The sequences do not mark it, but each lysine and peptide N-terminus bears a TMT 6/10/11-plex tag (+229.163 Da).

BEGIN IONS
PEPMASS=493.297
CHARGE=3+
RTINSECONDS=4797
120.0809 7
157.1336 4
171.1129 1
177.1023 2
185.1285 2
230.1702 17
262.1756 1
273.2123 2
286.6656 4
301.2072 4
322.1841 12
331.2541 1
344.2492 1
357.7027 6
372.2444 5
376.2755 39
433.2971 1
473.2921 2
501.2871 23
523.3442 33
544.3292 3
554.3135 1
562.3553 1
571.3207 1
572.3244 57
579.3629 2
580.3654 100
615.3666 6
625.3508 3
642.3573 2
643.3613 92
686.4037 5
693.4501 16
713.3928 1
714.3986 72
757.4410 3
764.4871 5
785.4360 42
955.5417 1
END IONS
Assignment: AAEAAAALGFK
Match probability: 0.99
Mods: only the fixed ones
Calculated mass: 1476.8706 Da
Explained intensity: 94%
Backbone bonds with an ion: 10 of 10
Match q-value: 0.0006
Source protein: Uncharacterized protein, isoform C (BcDNA:RE30346, Q9VCD9)
Location: 124-134
Taxon: Drosophila melanogaster
Measured neutral mass: 1476.869 Da
Residues the ladder does not order: none
Marked peaks:
120.0809 imm F
157.1336 int(AL-CO)
171.1129 int(LG)
185.1285 int(AL)
230.1702 intact tag
262.1756 y2++
273.2123 a1+
301.2072 b1+
344.2492 a2+
372.2444 b2+
376.2755 y1+
473.2921 a3+
501.2871 b3+
523.3442 y2+
544.3292 a4+
554.3135 b4-H2O+
562.3553 y3-H2O+
572.3244 b4+
580.3654 y3+
615.3666 a5+
625.3508 b5-H2O+
643.3613 b5+
686.4037 a6+
693.4501 y4+
714.3986 b6+
757.4410 a7+
764.4871 y5+
785.4360 b7+
955.5417 b9+

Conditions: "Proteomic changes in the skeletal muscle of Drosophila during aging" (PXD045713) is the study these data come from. The origin of the sample is Drosophila melanogaster. Sample details: run type: fraction series; strain: w1118; material: thorax (skeletal muscle), male; mixed conditions: age 1 week and 8 weeks; fraction: 7. Enzyme: trypsin. Note that the data were acquired on Orbitrap Fusion with HCD fragmentation.